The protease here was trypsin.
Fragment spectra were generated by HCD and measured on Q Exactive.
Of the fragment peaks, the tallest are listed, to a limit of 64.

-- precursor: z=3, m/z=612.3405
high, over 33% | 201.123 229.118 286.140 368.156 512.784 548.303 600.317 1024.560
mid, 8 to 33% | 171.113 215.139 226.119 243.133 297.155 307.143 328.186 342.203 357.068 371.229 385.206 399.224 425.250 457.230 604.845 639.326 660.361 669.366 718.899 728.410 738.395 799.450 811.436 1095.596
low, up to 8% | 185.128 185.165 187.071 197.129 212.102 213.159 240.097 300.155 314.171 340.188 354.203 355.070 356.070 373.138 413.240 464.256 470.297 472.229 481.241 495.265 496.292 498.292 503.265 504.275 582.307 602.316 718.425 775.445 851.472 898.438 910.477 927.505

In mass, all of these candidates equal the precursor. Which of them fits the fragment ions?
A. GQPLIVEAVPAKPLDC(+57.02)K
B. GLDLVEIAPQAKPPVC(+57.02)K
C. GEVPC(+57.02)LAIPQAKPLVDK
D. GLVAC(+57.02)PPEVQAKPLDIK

Answer: B, GLDLVEIAPQAKPPVC(+57.02)K.

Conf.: high
Peaks accounted for: 512.784 -> y9++; 286.140 -> b3; 600.317 -> y5; 1024.560 -> y9; 229.118 -> internal LD; 201.123 -> internal LD-CO; 548.303 -> y10++; 171.113 -> b2; 669.366 -> y12++; 342.203 -> internal LDL; 799.450 -> y7; 399.224 -> b4; 1095.596 -> y10; 718.899 -> y13++; 226.119 -> internal PQ; 371.229 -> a4; 307.143 -> y2; 215.139 -> internal EI-CO; 425.250 -> internal PQAK; 728.410 -> y6; 243.133 -> internal EI; 297.155 -> internal APQ; 328.186 -> internal DLV; 604.845 -> y11++; 457.230 -> internal DLVE; 660.361 -> y12-H2O++; 185.165 -> internal LV-CO; 927.505 -> y8; 213.159 -> internal LV; 470.297 -> a5; 197.129 -> internal PV; 413.240 -> internal VEIA; 498.292 -> b5; 910.477 -> y8-NH3; 185.128 -> internal IA; 775.445 -> y14++; 464.256 -> y8++; 314.171 -> internal EIA; 504.275 -> y9-NH3++; 503.265 -> y4